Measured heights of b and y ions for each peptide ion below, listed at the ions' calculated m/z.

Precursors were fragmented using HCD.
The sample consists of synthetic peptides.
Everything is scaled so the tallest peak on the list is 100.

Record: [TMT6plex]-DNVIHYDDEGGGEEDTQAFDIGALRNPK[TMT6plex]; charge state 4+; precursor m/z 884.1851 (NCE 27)
1. 404.7294 / 100 [b5^2]
2. 486.2610 / 33 [b6^2]
3. 543.7745 / 67 [b7^2]
4. 549.3533 / 67 [y8^2]
5. 601.2880 / 100 [b8^2]
6. 665.8093 / 100 [b9^2]
7. 671.3926 / 67 [b4]
8. 694.3200 / 67 [b10^2]
9. 715.9195 / 33 [y11^2]
10. 722.8307 / 33 [b11^2]
11. 751.3415 / 33 [b12^2]
12. 808.4515 / 33 [b5]
13. 815.8628 / 67 [b13^2]
14. 830.4726 / 67 [y13^2]
15. 887.9861 / 67 [y14^2]
16. 937.8975 / 33 [b15^2]
17. 952.5074 / 67 [y15^2]
18. 955.1159 / 33 [y24^3]
19. 1045.5394 / 33 [y17^2]
20. 1074.0502 / 33 [y18^2]
21. 1102.5609 / 67 [y19^2]
22. 1167.0822 / 33 [y20^2]

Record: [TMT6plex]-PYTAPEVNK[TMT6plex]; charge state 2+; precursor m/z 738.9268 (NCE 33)
1. 327.2230 / 2 [b1]
2. 376.2757 / 26 [y1]
3. 408.2448 / 1 [y5^2]
4. 490.2863 / 34 [b2]
5. 589.3871 / 23 [y3]
6. 591.3340 / 51 [b3]
7. 662.3711 / 73 [b4]
8. 718.4297 / 4 [y4]
9. 759.4238 / 2 [b5]
10. 815.4824 / 100 [y5]
11. 886.5195 / 25 [y6]
12. 888.4664 / 13 [b6]
13. 987.5672 / 26 [y7]
14. 1101.5778 / 6 [b8]
15. 1150.6306 / 5 [y8]

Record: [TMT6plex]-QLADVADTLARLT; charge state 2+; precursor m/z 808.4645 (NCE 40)
1. 233.1496 / 6 [y2]
2. 358.2288 / 100 [b1]
3. 389.2507 / 7 [y3]
4. 460.2878 / 7 [y4]
5. 471.3128 / 31 [b2]
6. 542.3500 / 16 [b3]
7. 573.3719 / 10 [y5]
8. 657.3769 / 63 [b4]
9. 674.4196 / 54 [y6]
10. 692.3933 / 12 [b11^2]
11. 748.9354 / 1 [b12^2]
12. 756.4453 / 18 [b5]
13. 789.4465 / 3 [y7]
14. 827.4824 / 10 [b6]
15. 860.4836 / 5 [y8]
16. 942.5094 / 23 [b7]
17. 959.5520 / 21 [y9]
18. 1043.5570 / 8 [b8]
19. 1074.5790 / 5 [y10]
20. 1145.6161 / 7 [y11]
21. 1156.6411 / 2 [b9]
22. 1227.6782 / 3 [b10]
23. 1258.7002 / 9 [y12]

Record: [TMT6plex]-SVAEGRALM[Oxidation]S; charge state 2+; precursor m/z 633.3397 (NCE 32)
1. 253.0853 / 41 [y2]
2. 317.2022 / 51 [b1]
3. 366.1693 / 9 [y3]
4. 415.2401 / 44 [b6^2]
5. 416.2707 / 40 [b2]
6. 450.7587 / 19 [b7^2]
7. 487.3078 / 21 [b3]
8. 507.3007 / 36 [b8^2]
9. 580.8184 / 77 [b9^2]
10. 616.3503 / 100 [b4]
11. 650.3290 / 64 [y6]
12. 779.3716 / 11 [y7]
13. 850.4088 / 32 [y8]

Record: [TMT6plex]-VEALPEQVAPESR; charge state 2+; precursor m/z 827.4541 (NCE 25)
1. 175.1190 / 11 [y1]
2. 262.1510 / 46 [y2]
3. 329.2386 / 38 [b1]
4. 458.2812 / 35 [b2]
5. 488.2463 / 21 [y4]
6. 506.7565 / 2 [y9^2]
7. 529.3184 / 40 [b3]
8. 559.2834 / 13 [y5]
9. 642.4024 / 100 [b4]
10. 658.3519 / 5 [y6]
11. 739.4551 / 2 [b5]
12. 786.4105 / 21 [y7]
13. 868.4977 / 16 [b6]
14. 996.5563 / 8 [b7]
15. 1012.5058 / 78 [y9]
16. 1095.6248 / 13 [b8]
17. 1125.5898 / 13 [y10]
18. 1166.6619 / 22 [b9]
19. 1196.6270 / 19 [y11]
20. 1325.6696 / 24 [y12]
21. 1392.7572 / 13 [b11]
22. 1479.7892 / 3 [b12]

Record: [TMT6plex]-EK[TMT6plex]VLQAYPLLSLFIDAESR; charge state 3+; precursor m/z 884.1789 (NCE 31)
1. 175.1190 / 2 [y1]
2. 262.1510 / 7 [y2]
3. 408.2732 / 3 [b3^2]
4. 462.2307 / 10 [y4]
5. 464.8152 / 8 [b4^2]
6. 528.8445 / 23 [b5^2]
7. 564.3631 / 56 [b6^2]
8. 577.2576 / 5 [y5]
9. 645.8947 / 100 [b7^2]
10. 680.8772 / 10 [y12^2]
11. 690.3417 / 7 [y6]
12. 694.4211 / 6 [b8^2]
13. 750.9631 / 26 [b9^2]
14. 762.4089 / 4 [y13^2]
15. 807.5052 / 14 [b10^2]
16. 815.5391 / 2 [b3]
17. 837.4101 / 16 [y7]
18. 851.0212 / 10 [b11^2]
19. 907.5632 / 3 [b12^2]
20. 928.6232 / 2 [b4]
21. 950.4942 / 8 [y8]
22. 981.0974 / 4 [b13^2]
23. 1037.5262 / 24 [y9]
24. 1056.6818 / 3 [b5]
25. 1095.1530 / 5 [b15^2]
26. 1127.7189 / 8 [b6]
27. 1150.6102 / 15 [y10]
28. 1263.6943 / 6 [y11]
29. 1290.7822 / 19 [b7]
30. 1360.7471 / 52 [y12]
31. 1523.8104 / 5 [y13]
32. 1594.8475 / 3 [y14]
33. 1722.9061 / 2 [y15]

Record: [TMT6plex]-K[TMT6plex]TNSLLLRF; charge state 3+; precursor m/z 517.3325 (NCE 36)
1. 166.0863 / 7 [y1]
2. 294.2177 / 13 [b1^2]
3. 322.1874 / 4 [y2]
4. 344.7415 / 4 [b2^2]
5. 401.7630 / 16 [b3^2]
6. 435.2714 / 5 [y3]
7. 445.2790 / 44 [b4^2]
8. 482.2847 / 1 [y8^2]
9. 501.8210 / 96 [b5^2]
10. 548.3555 / 10 [y4]
11. 558.3631 / 100 [b6^2]
12. 614.9051 / 34 [b7^2]
13. 661.4396 / 16 [y5]
14. 748.4716 / 10 [y6]
15. 862.5145 / 7 [y7]
16. 889.5507 / 1 [b4]
17. 963.5622 / 13 [y8]
18. 1002.6348 / 3 [b5]
19. 1115.7189 / 2 [b6]

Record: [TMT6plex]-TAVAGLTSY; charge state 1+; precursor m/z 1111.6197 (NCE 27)
1. 331.2179 / 10 [b1]
2. 402.2550 / 29 [b2]
3. 501.3234 / 73 [b3]
4. 572.3605 / 64 [b4]
5. 611.3035 / 1 [y6]
6. 629.3820 / 50 [b5]
7. 710.3719 / 2 [y7]
8. 742.4661 / 100 [b6]
9. 781.4091 / 2 [y8]
10. 843.5137 / 75 [b7]
11. 930.5458 / 38 [b8]

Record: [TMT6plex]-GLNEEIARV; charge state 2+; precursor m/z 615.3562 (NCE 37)
1. 118.0863 / 5 [y1]
2. 274.1874 / 8 [y2]
3. 287.1917 / 13 [b1]
4. 345.2245 / 5 [y3]
5. 400.2757 / 15 [b2]
6. 458.3085 / 23 [y4]
7. 514.3187 / 18 [b3]
8. 556.8167 / 69 [b8^2]
9. 587.3511 / 15 [y5]
10. 643.3613 / 41 [b4]
11. 716.3937 / 10 [y6]
12. 772.4039 / 100 [b5]
13. 830.4366 / 10 [y7]
14. 885.4879 / 31 [b6]
15. 956.5250 / 21 [b7]
16. 1112.6261 / 5 [b8]

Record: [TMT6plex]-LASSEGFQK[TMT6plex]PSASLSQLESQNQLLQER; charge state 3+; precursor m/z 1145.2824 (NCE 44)
1. 175.1190 / 53 [y1]
2. 304.1616 / 10 [y2]
3. 343.2543 / 100 [b1]
4. 414.2914 / 62 [b2]
5. 432.2201 / 13 [y3]
6. 501.3234 / 43 [b3]
7. 545.3042 / 16 [y4]
8. 588.3555 / 26 [b4]
9. 658.3882 / 15 [y5]
10. 703.9058 / 26 [b9^2]
11. 717.3980 / 40 [b5]
12. 752.4322 / 2 [b10^2]
13. 774.4195 / 54 [b6]
14. 786.4468 / 10 [y6]
15. 795.9482 / 6 [b11^2]
16. 831.4668 / 5 [b12^2]
17. 874.9828 / 9 [b13^2]
18. 900.4897 / 12 [y7]
19. 921.4879 / 31 [b7]
20. 922.4791 / 14 [y16^2]
21. 931.5248 / 4 [b14^2]
22. 975.0408 / 5 [b15^2]
23. 1028.5483 / 9 [y8]
24. 1039.0702 / 5 [b16^2]
25. 1049.5465 / 27 [b8]
26. 1115.5803 / 26 [y9]
27. 1244.6229 / 10 [y10]
28. 1357.7070 / 7 [y11]
29. 1406.8044 / 4 [b9]
30. 1485.7656 / 3 [y12]
31. 1572.7976 / 6 [y13]
32. 1685.8817 / 3 [y14]
33. 1772.9137 / 3 [y15]
34. 1843.9508 / 2 [y16]
35. 1930.9829 / 2 [y17]

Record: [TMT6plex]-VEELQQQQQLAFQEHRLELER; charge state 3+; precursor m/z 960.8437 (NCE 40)
1. 175.1190 / 76 [y1]
2. 304.1616 / 8 [y2]
3. 329.2386 / 33 [b1]
4. 408.2403 / 2 [y6^2]
5. 417.2456 / 29 [y3]
6. 458.2812 / 43 [b2]
7. 476.7698 / 26 [y7^2]
8. 546.2882 / 13 [y4]
9. 587.3238 / 100 [b3]
10. 605.3204 / 4 [y9^2]
11. 659.3723 / 23 [y5]
12. 678.8546 / 4 [y10^2]
13. 700.4079 / 78 [b4]
14. 714.3731 / 6 [y11^2]
15. 770.9152 / 5 [y12^2]
16. 828.4664 / 79 [b5]
17. 834.9445 / 4 [y13^2]
18. 898.9738 / 5 [y14^2]
19. 952.5323 / 10 [y7]
20. 956.5250 / 38 [b6]
21. 963.0031 / 5 [y15^2]
22. 1027.0323 / 6 [y16^2]
23. 1081.5748 / 3 [y8]
24. 1084.5836 / 23 [b7]
25. 1091.0616 / 4 [y17^2]
26. 1147.6036 / 12 [y18^2]
27. 1209.6334 / 3 [y9]
28. 1212.1249 / 8 [y19^2]
29. 1212.6422 / 18 [b8]
30. 1232.6427 / 3 [b18^2]
31. 1276.6462 / 10 [y20^2]
32. 1340.7008 / 15 [b9]
33. 1353.7061 / 10 [b20^2]
34. 1356.7019 / 2 [y10]
35. 1427.7390 / 3 [y11]
36. 1453.7848 / 2 [b10]
37. 1524.8219 / 6 [b11]
38. 1540.8230 / 2 [y12]